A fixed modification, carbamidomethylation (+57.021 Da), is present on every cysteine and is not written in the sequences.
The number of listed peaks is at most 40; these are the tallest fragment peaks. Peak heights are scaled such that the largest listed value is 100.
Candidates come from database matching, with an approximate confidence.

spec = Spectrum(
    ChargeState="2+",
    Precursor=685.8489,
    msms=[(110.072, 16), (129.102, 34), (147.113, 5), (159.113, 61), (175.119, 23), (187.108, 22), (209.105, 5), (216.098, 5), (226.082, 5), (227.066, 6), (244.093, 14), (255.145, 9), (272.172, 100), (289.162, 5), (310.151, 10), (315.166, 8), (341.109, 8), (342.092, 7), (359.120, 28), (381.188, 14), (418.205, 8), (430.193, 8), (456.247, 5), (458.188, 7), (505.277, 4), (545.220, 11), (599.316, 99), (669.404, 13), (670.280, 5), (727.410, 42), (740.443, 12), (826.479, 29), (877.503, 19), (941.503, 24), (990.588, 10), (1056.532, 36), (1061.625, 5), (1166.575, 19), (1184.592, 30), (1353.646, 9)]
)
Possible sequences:
1. SVQDDVKPTEPR (prob. 99%)
Mods: none; Elemental formula: C57H95N17O22; Calculated mass: 1369.6838 Da; Explained intensity: 74%; Cleavages seen: 8 of 11; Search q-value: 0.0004; Measured neutral mass: 1369.683 Da
Peak labels:
y1 175.119
y2 272.172
y5 599.316
y6 727.410
y7 826.479
y8 941.503
y9 1056.532
y10 1184.592
b2 187.108
b3 315.166
b4 430.193
b5 545.220
y2-NH3 255.145
y10-H2O 1166.575
a2 159.113
QD-CO internal 216.098
QD internal 244.093
QDD internal 359.120
KPTE internal 456.247
VQDD internal 458.188

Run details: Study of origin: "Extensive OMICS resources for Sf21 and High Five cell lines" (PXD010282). Species listed for the study: Spodoptera frugiperda and Trichoplusia ni. The sample: strain: Sf21; material: cells; extract: tryptic peptides, high pH reversed-phase prefractionated; method: MaxQuant Andromeda peak list, HCD FTMS. Digestion protease: trypsin. Fragment peaks have been charge-reduced to 1+ wherever their charge could be determined.